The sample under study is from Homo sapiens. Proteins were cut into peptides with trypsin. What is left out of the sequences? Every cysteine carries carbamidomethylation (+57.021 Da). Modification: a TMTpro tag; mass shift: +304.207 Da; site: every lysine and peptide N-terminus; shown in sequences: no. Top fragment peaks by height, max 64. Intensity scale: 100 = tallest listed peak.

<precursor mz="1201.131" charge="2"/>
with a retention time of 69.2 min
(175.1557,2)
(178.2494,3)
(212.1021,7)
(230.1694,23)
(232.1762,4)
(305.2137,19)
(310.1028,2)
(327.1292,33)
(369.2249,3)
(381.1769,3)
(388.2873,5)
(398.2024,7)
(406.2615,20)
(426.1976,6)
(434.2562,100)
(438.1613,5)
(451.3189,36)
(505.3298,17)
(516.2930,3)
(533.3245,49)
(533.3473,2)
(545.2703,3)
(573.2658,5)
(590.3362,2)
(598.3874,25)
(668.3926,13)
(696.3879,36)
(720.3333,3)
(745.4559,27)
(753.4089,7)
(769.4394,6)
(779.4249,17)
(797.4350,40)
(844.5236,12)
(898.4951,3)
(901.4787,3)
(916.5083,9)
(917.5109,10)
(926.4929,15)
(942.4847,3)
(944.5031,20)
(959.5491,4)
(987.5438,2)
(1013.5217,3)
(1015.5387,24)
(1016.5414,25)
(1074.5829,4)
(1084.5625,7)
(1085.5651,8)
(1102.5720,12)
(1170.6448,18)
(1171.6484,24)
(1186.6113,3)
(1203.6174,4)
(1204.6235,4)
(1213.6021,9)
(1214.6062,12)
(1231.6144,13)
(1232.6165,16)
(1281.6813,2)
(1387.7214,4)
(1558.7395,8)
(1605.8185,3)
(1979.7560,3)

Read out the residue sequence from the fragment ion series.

The precursor at m/z 1201.131 with charge 2+ has a neutral mass of 2400.247 Da.

From the C-terminus, the y series, with water plus one proton (19.018) as its origin:
y1 451.3189: +432.3011 = K(+304.21)
y2 598.3874: +147.0685 = F
y3 745.4559: +147.0685 = F
y4 844.5236: +99.0677 = V
y5 959.5491: +115.0255 = D
y7 1170.6448: +211.0957 = maybe N + P; order not shown
Remaining mass between the last y ion and MH+: 1230.61 = an open gap

The b-ion series, read from the N-terminus, with a start of 1.007 (one proton):
b1 434.2562: +433.2489 = E with the terminal +304.21
b2 533.3245: +99.0683 = V
b3 696.3879: +163.0634 = Y
b4 797.4350: +101.0471 = T
b5 944.5031: +147.0681 = F
b6 1015.5387: +71.0356 = A
b7 1102.5720: +87.0333 = S
b8 1231.6144: +129.0424 = E

That gives EVYTFASE[211.0957 Da]DVFFK; these steps do not settle the rest.

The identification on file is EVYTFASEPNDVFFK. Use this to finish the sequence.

PN weighs 211.096, for the gap of 211.0957.
Whole peptide: calculated 2400.250 Da, measured 2400.247.

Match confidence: high, 99%
Fragment annotation:
  451.3189 y1
  598.3874 y2
  745.4559 y3
  844.5236 y4
  959.5491 y5
  1170.6448 y7
  434.2562 b1
  533.3245 b2
  696.3879 b3
  797.4350 b4
  944.5031 b5
  1015.5387 b6
  1102.5720 b7
  1231.6144 b8
  1281.6813 y8-H2O
  779.4249 b4-H2O
  926.4929 b5-H2O
  1084.5625 b7-H2O
  1213.6021 b8-H2O
  406.2615 a1
  505.3298 a2
  668.3926 a3
  769.4394 a4
  916.5083 a5
  987.5438 a6
  1074.5829 a7
  1203.6174 a8
  212.1021 internal PN
  327.1292 internal PND
  426.1976 internal PNDV
  573.2658 internal PNDVF
  720.3333 internal PNDVFF
  305.2137 intact tag
  917.5109 a5 iso1
  1016.5414 b6 iso1
  1085.5651 b7-H2O iso1
  1171.6484 y7 iso1
  1204.6235 a8 iso1
  1214.6062 b8-H2O iso1
  1232.6165 b8 iso1